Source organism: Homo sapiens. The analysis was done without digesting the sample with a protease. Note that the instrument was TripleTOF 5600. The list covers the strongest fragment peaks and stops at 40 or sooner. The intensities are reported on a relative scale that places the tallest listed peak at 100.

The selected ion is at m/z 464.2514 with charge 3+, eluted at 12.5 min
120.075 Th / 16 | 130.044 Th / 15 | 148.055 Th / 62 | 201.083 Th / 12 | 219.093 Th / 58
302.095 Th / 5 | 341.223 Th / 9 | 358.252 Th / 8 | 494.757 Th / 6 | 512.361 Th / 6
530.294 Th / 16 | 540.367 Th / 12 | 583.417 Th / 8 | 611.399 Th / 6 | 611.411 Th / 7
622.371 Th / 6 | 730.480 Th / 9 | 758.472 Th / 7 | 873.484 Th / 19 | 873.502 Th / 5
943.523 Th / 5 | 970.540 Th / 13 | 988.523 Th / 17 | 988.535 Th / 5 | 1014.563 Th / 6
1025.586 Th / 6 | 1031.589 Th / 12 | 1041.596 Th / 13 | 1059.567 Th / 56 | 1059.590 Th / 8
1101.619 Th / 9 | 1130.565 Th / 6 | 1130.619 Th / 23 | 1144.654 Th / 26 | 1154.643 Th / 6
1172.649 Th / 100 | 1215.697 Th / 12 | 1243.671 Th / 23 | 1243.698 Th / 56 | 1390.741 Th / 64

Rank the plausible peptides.
RLAKAAFDDAIAE
Probability: 99%

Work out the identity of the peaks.
148.06,y1+
201.08,y2-H2O+
219.09,y2+
302.10,internal-DDA
341.22,b3+
494.76,b9++
512.36,a5+
530.29,b10++
540.37,b5+
611.40,b6+
730.48,a7+
758.47,b7+
873.50,b8+
970.54,b9-H2O+
988.52,b9+
1059.57,b10+
1144.65,a11+
1154.64,b11-H2O+
1172.65,b11+
1215.70,a12+
1243.67,b12+
1390.74,prec+

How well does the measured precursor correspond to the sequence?
Error +5.1 ppm vs. calculated m/z 464.2490.